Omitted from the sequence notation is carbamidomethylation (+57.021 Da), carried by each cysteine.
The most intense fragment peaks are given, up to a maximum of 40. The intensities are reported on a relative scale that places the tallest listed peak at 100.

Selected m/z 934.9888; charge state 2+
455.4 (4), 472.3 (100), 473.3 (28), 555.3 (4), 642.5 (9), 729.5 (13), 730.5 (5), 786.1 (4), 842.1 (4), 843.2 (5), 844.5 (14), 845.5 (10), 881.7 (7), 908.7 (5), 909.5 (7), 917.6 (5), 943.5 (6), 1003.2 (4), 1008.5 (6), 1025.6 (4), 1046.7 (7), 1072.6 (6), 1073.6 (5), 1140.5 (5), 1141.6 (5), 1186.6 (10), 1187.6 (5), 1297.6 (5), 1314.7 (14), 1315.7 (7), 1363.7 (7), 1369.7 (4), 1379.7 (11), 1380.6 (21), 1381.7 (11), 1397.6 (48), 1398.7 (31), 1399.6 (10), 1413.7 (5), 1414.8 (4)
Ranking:
1. LNDLVQNEVDSGIPLSR | 0.99
Modifications: none
Monoisotopic mass: 1867.9640 Da
Error: -0.5 ppm
Share of listed intensity explained: 86%
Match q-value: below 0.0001
Precursor neutral mass: 1867.963 Da
What each peak is: y4 at 472.3; y6 at 642.5; y7 at 729.5; y8 at 844.5; y9 at 943.5; y10 at 1072.6; y11 at 1186.6; y12 at 1314.7; y13 at 1413.7; b5 at 555.3; b9 at 1025.6; b10 at 1140.5; b13 at 1397.6; y12-NH3 at 1297.6; b8-NH3 at 909.5; b9-NH3 at 1008.5; b13-H2O at 1379.7; b13-NH3 at 1380.6; a13 at 1369.7; y4 13C at 473.3; y7 13C at 730.5; y8 13C at 845.5; y10 13C at 1073.6; y11 13C at 1187.6; y12 13C at 1315.7; b13-NH3 13C at 1381.7; b13 13C at 1398.7; y13 13C at 1414.8

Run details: Organism of origin: Magallana gigas. Conditions of this sample: material: gill mitochondria; extract: phosphoprotein-enriched mitochondrial proteins. Protease: trypsin. The fragment scans are low resolution (about ±0.5 m/z).